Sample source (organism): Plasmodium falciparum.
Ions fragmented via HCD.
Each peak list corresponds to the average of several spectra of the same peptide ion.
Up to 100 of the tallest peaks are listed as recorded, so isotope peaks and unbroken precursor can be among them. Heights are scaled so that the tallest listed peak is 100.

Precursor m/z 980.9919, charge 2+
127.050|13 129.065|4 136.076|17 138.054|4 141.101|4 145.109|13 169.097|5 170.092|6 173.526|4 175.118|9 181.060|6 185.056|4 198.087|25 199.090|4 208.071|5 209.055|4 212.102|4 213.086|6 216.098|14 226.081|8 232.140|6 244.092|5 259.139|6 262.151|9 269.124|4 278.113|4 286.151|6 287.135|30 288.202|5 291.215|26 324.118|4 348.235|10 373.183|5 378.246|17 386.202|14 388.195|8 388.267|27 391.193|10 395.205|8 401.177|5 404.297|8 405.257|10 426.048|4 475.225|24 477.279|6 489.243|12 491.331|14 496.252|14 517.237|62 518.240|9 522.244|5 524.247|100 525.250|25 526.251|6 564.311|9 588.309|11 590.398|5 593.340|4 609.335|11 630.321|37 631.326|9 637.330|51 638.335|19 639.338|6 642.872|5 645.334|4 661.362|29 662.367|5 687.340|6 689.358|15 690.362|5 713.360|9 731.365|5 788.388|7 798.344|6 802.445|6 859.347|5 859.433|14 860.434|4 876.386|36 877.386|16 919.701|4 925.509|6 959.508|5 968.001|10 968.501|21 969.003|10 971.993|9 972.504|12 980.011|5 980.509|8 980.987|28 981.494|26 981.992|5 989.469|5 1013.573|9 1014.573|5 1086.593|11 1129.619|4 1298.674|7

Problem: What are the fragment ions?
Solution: y1+ 175.12, y2+ 262.15, y3+ 391.19, y7+ 876.39, y8+ 989.47, b2+ 388.20, b3+ 517.24, b4+ 630.32, b5+ 731.37, b6+ 788.39, b7+ 859.43, b8+ 972.50, y3-H2O+ 373.18, b5-H2O+ 713.36, a3+ 489.24, precursor-H2O++ 971.99, precursor++ 980.99, intact tag 145.11, b3+ 13C 518.24, b4+ 13C 631.33, b7+ 13C 860.43, y7+ 13C 877.39, precursor++ 13C 981.49, precursor++ 13C2 981.99

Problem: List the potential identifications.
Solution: [iTRAQ4plex]-ENEITGALLPC[Carbamidomethyl]LDESR (prob. 0.99)

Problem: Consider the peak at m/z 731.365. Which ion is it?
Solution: The ion at m/z 731.365 is b5+, corresponding to the first 5 residues (ENEIT), charge 1+.